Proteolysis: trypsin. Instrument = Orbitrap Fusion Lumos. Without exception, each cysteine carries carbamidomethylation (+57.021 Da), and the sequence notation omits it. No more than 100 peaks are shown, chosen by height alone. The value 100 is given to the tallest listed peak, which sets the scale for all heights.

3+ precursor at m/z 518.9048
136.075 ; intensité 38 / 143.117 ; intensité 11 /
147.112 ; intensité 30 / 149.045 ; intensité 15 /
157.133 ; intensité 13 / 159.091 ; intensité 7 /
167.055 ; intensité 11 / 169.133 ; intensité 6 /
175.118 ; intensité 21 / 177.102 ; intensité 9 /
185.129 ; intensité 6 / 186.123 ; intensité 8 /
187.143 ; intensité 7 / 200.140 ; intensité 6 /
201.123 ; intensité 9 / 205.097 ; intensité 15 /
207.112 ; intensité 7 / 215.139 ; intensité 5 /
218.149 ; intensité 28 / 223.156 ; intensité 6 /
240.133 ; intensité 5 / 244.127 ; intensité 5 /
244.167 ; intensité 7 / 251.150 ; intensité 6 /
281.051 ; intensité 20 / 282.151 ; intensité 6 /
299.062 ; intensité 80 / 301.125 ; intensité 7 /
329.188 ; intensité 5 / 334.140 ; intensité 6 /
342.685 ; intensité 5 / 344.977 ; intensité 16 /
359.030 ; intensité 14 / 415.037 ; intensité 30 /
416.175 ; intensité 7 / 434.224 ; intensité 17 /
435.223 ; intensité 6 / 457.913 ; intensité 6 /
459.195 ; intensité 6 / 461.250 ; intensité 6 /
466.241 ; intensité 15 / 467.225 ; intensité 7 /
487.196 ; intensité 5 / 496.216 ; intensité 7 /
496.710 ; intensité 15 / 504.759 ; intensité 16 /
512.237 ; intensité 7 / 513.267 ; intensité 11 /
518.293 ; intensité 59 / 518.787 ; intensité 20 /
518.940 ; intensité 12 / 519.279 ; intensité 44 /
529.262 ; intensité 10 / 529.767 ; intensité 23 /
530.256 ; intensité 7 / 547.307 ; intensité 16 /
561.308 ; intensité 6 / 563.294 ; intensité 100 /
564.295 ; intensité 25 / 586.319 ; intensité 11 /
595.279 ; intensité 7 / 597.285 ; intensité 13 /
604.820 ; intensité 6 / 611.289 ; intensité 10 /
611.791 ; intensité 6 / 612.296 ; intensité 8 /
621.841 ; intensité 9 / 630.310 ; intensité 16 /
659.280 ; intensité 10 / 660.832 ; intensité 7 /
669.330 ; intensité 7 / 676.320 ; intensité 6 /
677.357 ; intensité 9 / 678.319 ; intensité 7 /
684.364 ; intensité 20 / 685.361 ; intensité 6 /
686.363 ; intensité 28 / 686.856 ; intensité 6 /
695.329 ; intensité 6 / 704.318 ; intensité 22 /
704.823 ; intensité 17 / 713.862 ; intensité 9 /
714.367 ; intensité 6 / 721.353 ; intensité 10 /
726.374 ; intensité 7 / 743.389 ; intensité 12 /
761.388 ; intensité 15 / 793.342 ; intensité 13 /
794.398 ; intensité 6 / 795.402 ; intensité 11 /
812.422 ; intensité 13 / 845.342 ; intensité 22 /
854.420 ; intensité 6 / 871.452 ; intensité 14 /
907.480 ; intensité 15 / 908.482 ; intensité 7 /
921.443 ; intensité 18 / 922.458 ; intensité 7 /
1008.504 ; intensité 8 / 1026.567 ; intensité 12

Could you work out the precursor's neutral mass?
A neutral mass of 1553.693 Da follows from (m/z − 1.00728) × 3.

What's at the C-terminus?
Arginine (R).

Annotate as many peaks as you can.
y1 +R = 175.118, y4 +GSF = 466.241, y5 +P = 563.294, y5(2+) = 282.151, y6 +D = 678.319, y7 +D = 793.342, y8 +K = 921.443, y10(2+) +YH = 611.289, y12(2+) +GE = 704.318, b2 +FG = 205.097, b3 +E = 334.140, b8(2+) = 496.710, a2 = 177.102, internal GEYH = 487.196, internal HKDD = 496.216, Y immonium = 136.075, y5 iso1 = 564.295, y10(2+) iso1 = 611.791, y10(2+) iso2 = 612.296, y12(2+) iso1 = 704.823

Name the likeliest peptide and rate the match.
FGEYHKDDPGSFR (0.99)